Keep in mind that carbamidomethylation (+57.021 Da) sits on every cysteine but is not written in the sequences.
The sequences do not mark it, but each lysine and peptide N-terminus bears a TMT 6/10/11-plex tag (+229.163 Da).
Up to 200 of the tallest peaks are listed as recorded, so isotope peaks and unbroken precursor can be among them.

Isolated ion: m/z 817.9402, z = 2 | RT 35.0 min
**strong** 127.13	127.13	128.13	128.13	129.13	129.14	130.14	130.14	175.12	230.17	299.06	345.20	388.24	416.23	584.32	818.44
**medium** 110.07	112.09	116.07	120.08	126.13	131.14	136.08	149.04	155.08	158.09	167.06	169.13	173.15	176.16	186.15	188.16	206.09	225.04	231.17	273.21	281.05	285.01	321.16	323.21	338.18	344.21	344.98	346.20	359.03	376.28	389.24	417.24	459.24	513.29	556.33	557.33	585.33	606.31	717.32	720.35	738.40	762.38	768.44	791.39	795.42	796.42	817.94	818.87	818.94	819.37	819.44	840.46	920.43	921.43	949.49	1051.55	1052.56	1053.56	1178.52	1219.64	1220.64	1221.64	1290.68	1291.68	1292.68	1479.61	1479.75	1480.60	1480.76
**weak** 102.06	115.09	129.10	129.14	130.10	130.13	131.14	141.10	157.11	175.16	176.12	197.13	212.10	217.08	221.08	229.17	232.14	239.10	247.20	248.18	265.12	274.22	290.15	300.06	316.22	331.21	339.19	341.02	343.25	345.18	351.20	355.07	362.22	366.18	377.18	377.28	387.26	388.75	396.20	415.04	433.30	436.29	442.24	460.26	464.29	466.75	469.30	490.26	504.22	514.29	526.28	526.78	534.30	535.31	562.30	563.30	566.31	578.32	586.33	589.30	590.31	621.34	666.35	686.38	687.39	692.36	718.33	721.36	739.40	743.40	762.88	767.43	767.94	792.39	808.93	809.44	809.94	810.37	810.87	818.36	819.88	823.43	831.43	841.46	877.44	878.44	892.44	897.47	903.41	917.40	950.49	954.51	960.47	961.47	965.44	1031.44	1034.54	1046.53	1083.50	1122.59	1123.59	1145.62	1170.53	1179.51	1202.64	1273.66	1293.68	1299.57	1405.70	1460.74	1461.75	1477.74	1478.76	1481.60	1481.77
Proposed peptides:
- DAPAPGGPGPVLSDR | confident
Modified residues: only the fixed ones | Formula: C68[13C]4H116N19[15N]O23 | Error: +1.9 ppm | Bonds covered: 13 of 14 | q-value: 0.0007 | Organism: Mus musculus | Measured neutral mass: 1633.866 Da
Interpreted peaks: 345.20 b1; 230.17 cleaved tag; 129.13 reporter ion; 175.12 y1; 128.13 reporter ion; 130.14 reporter ion; 129.14 reporter ion; 130.14 reporter ion; 128.13 reporter ion; 416.23 b2; 818.44 parent(2+) iso1; 127.13 reporter ion; 388.24 a2; 127.13 reporter ion; 584.32 b4; 126.13 reporter ion; 817.94 parent(2+); 818.94 parent(2+) iso2; 131.14 reporter ion; 1220.64 y13 iso1; 1051.55 y11; 158.09 y1-17; 513.29 b3; 1219.64 y13; 556.33 a4; 1052.56 y11 iso1; 1291.68 y14 iso1; 1290.68 y14; 585.33 b4 iso1; 346.20 b1 iso1; 795.42 b7; 1221.64 y13 iso2; 417.24 b2 iso1; 1292.68 y14 iso2; 112.09 imm(R-17); 1053.56 y11 iso2; 557.33 a4 iso1; 819.44 parent(2+) iso3; 231.17 cleaved tag iso1; 389.24 a2 iso1; 796.42 b7 iso1; 738.40 b6; 840.46 y8; 949.49 b9; 514.29 b3 iso1; 176.12 y1 iso1; 212.10 int(PGG); 1122.59 y12; 950.49 b9 iso1; 739.40 b6 iso1; 897.47 y9; 366.18 int(PGGPG); 566.31 b4-18; 526.28 y11(2+); 586.33 b4 iso2; 841.46 y8 iso1; 490.26 y4; 157.11 y1-18; 954.51 y10; 1123.59 y12 iso1; 686.38 y6; 130.13 reporter ion; 464.29 int(PGPVL); 1273.66 y14-17; 351.20 int(PGPV); 767.43 a7; 808.93 parent-18(2+); 129.14 reporter ion; 743.40 y7; 131.14 reporter ion; 1293.68 y14 iso3; 526.78 y11(2+) iso1; 1145.62 b11; 377.18 y3; 687.39 y6 iso1; 823.43 y8-17; 290.15 y2

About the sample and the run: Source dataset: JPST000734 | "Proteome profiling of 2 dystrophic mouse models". The biological source of the sample is Mus musculus. Experimental condition: strain: C57BL/6 background; material: tibialis anterior muscle; health: mixed: healthy and Duchenne muscular dystrophy models; multiplexed genotypes: wild type, mdx, mdx52 (3 mice each); fraction: IEF fraction 21. Proteins were digested with trypsin. Fragmentation was carried out by HCD, with Q Exactive as the instrument.